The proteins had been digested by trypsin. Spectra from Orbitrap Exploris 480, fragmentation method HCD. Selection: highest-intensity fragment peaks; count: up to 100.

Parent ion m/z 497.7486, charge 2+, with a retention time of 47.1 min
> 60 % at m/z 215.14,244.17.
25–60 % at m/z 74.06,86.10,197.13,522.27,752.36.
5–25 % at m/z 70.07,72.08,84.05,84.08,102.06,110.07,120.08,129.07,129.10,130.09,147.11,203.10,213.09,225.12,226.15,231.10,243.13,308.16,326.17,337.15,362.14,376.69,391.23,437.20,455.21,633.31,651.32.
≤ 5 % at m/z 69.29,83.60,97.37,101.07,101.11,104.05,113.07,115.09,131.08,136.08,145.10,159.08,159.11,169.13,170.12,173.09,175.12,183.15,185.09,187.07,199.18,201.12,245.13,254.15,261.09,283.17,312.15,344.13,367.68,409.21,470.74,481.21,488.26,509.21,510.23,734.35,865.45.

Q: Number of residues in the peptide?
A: 8 residues in total.

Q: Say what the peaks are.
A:
ion	m/z
imm. P	70.07
imm. T	74.06
imm. E-18	84.05
imm. K-17	84.08
imm. L/I	86.10
imm. K	101.11
a1	102.06
imm. M	104.05
imm. F	120.08
y1-18	129.10
y1-17	130.09
y1	147.11
internal-TE-28	203.10
internal-TE-18	213.09
a2	215.14
b2-18	225.12
y2-18	226.15
internal-TE	231.10
b2	243.13
y2	244.17
internal-FP	245.13
internal-EM	261.09
b3-18	326.17
internal-TEM-18	344.13
internal-TEM	362.14
y6-18^2	367.68
y6^2	376.69
y3	391.23
b4-18	455.21
internal-TEMF	509.21
y4	522.27
y5-18	633.31
y5	651.32
y6-18	734.35
y6	752.36
y7	865.45

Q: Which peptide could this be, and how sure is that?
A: EITEMFPK (0.99)

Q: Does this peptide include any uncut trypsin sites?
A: Zero.

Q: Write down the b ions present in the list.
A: b2.